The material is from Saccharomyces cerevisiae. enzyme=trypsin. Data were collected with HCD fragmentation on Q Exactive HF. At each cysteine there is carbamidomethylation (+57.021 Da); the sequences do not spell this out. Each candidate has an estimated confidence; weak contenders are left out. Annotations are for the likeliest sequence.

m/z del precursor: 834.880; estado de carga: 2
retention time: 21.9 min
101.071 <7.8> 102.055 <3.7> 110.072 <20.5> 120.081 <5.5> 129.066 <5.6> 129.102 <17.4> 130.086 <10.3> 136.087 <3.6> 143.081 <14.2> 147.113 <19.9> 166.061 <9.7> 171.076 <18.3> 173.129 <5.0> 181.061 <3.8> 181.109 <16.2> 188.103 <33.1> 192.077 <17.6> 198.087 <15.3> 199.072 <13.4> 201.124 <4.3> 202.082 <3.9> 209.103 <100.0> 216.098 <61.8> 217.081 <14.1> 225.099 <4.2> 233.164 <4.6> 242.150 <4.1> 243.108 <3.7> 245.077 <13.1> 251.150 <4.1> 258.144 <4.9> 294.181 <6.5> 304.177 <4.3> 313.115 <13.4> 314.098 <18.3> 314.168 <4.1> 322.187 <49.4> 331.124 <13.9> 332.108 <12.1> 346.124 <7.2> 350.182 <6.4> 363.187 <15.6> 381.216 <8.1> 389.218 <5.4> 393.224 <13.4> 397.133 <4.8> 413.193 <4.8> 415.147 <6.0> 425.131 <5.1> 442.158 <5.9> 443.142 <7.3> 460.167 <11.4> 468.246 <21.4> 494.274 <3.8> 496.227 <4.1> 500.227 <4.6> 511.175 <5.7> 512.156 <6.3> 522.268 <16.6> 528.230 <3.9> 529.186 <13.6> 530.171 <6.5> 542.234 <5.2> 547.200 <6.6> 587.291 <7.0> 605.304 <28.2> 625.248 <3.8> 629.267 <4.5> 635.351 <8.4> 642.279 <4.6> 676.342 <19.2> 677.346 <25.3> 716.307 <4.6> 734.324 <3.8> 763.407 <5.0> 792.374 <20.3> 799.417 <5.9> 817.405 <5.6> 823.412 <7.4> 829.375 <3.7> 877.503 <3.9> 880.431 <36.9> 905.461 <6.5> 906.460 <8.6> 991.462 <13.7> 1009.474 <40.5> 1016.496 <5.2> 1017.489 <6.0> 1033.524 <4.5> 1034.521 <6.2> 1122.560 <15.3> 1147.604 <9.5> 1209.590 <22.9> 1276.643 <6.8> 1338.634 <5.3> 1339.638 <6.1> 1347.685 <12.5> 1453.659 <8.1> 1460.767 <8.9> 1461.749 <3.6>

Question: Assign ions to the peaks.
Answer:
y1 147.113
y2 294.181
y3 381.216
y4 468.246
y5 605.304
y6 676.342
y7 823.412
y8 880.431
y9 1009.474
y10 1122.560
y11 1209.590
y12 1338.634
y13 1453.659
b2 216.098
b3 331.124
b4 460.167
b5 547.200
y1-H2O 129.102
y1-NH3 130.086
y5-H2O 587.291
y9-H2O 991.462
b2-H2O 198.087
b2-NH3 199.072
b3-H2O 313.115
b3-NH3 314.098
b4-H2O 442.158
b4-NH3 443.142
b5-H2O 529.186
b5-NH3 530.171
b6-H2O 642.279
a2 188.103
internal SI-CO 173.129
internal AH-CO 181.109
internal SI 201.124
internal AH 209.103
internal TD 217.081
internal HS 225.099
internal DE 245.077
internal DES 332.108
internal TDE 346.124
internal GFAH 413.193
imm. E 102.055
imm. H 110.072
imm. F 120.081
y12+i 1339.638

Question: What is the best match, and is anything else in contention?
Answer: NTDESIEGFAHSSFK (prob. 0.99)

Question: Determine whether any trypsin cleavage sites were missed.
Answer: No, none.

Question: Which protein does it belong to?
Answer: Isocitrate dehydrogenase [NADP], mitochondrial (IDP1, P21954), residues 201 to 215.

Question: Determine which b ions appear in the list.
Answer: b2, b3, b4 and b5.